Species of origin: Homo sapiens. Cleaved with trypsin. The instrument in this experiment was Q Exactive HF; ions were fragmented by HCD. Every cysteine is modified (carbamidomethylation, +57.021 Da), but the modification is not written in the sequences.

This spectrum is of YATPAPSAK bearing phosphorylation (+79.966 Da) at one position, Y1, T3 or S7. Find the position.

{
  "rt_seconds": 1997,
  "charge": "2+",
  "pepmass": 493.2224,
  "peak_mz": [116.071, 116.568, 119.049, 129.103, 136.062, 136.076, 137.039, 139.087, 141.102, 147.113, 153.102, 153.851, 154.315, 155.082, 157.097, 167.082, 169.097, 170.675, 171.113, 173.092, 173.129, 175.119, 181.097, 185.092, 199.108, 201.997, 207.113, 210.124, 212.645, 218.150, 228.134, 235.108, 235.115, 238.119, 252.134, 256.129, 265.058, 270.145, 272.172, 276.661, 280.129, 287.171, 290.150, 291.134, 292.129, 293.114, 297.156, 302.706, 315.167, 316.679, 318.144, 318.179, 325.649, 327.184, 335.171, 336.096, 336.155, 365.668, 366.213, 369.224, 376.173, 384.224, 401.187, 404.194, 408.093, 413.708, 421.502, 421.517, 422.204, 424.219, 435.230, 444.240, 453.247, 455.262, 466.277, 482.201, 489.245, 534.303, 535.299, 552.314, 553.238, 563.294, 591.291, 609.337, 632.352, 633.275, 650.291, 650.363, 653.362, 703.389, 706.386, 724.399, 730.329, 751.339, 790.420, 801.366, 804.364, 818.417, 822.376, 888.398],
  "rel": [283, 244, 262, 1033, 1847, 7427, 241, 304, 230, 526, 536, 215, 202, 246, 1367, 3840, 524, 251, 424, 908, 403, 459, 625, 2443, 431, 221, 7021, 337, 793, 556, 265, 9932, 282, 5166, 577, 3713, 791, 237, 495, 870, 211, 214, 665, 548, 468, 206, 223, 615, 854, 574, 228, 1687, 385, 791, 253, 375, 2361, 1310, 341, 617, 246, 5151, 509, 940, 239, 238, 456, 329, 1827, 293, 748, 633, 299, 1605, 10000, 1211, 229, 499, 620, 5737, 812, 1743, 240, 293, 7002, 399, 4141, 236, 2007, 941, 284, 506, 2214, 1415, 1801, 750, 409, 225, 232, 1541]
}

The modified site is S7, giving YATPAPS[+79.9663]AK. Placement on S7 fits b3 at 336.155, y4 at 482.201 and y6 at 650.291; placement on T3 does not. b2 at 235.108, b3 at 336.155 and y6 at 650.291 will fit S7 but will not fit Y1.

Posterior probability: 99%
Marked peaks: 129.103 -> y1-H2O | 136.076 -> imm(Y) | 141.102 -> internal PA-CO | 147.113 -> y1 | 155.082 -> internal AT-H2O | 169.097 -> internal PA | 171.113 -> internal TP-CO | 173.092 -> internal AT | 181.097 -> internal TP-H2O | 199.108 -> internal TP | 207.113 -> a2 | 218.150 -> y2 | 228.134 -> y5-H3PO4 2+ | 235.108 -> b2 | 252.134 -> internal ATP-H2O | 265.058 -> internal PS[+79.9663] | 270.145 -> internal ATP | 276.661 -> y6-H3PO4 2+ | 287.171 -> y3-H3PO4 | 318.144 -> b3-H2O | 325.649 -> y6 2+ | 327.184 -> y7-H3PO4 2+ | 336.096 -> internal APS[+79.9663] | 336.155 -> b3 | 376.173 -> y7 2+ | 384.224 -> y4-H3PO4 | 455.262 -> y5-H3PO4 | 482.201 -> y4 | 552.314 -> y6-H3PO4 | 553.238 -> y5 | 650.291 -> y6 | 653.362 -> y7-H3PO4 | 724.399 -> y8-H3PO4 | 751.339 -> y7 | 804.364 -> y8-H2O | 822.376 -> y8